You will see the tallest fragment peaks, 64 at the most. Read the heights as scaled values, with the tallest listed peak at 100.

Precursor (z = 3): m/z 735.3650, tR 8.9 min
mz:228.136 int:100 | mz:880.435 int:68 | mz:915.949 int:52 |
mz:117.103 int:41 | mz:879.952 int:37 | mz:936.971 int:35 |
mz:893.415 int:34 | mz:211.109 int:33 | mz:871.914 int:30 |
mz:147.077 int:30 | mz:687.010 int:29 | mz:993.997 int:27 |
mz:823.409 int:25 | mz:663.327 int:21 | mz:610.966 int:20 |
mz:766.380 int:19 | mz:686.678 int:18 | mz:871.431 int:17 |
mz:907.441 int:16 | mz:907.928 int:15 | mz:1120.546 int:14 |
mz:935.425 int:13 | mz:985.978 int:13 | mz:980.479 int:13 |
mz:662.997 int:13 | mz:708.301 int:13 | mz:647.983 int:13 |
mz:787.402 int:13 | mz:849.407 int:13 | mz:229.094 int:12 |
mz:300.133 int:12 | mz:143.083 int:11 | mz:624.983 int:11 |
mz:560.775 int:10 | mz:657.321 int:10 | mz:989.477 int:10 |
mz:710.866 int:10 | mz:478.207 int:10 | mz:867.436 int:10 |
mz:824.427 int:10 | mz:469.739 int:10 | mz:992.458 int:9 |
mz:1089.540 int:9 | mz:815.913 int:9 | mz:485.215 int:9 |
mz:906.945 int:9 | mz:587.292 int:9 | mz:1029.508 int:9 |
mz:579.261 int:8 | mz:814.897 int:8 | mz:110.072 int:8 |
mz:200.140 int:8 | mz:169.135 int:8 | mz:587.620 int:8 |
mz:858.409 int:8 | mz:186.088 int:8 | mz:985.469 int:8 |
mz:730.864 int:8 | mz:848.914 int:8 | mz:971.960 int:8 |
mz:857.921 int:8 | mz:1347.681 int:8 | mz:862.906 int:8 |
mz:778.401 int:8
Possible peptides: {"VQPDHQTEGKPVGSIGQNNAAG": "99%"}
Mods: none | Chemical formula: C91H146N30O34 | Theoretical neutral mass: 2203.0618 Da | Share of listed intensity explained: 41% | Backbone bonds with an ion: 11 of 21
Ions assigned: 147.077 (y2), 228.136 (b2), 935.425 (b8), 992.458 (b9), 1120.546 (b10), 560.775 (b10^2), 730.864 (b14^2), 787.402 (b15^2), 815.913 (b16^2), 879.952 (b17^2), 936.971 (b18^2), 993.997 (b19^2), 1029.508 (b20^2), 980.479 (y20-NH3^2), 211.109 (b2-NH3), 778.401 (b15-H2O^2), 871.431 (b17-NH3^2), 985.469 (b19-NH3^2), 200.140 (a2), 300.133 (GQN internal), 478.207 (QPDH internal), 708.301 (PDHQTE internal), 110.072 (imm(H)), 985.978 (b19-NH3^2 13C)

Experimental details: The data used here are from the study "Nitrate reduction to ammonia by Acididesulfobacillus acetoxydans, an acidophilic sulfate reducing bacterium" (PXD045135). Species sampled: Acididesulfobacillus acetoxydans. Experimental condition: strain: DSM 29876; material: cells; medium: anoxic basal medium with glycerol and yeast extract; time: mid-exponential phase; treatment: nitrate as electron acceptor (20 mM nitrate). The proteins were cleaved with trypsin. The instrument in this experiment was Orbitrap Exploris 480; ions were fragmented by HCD.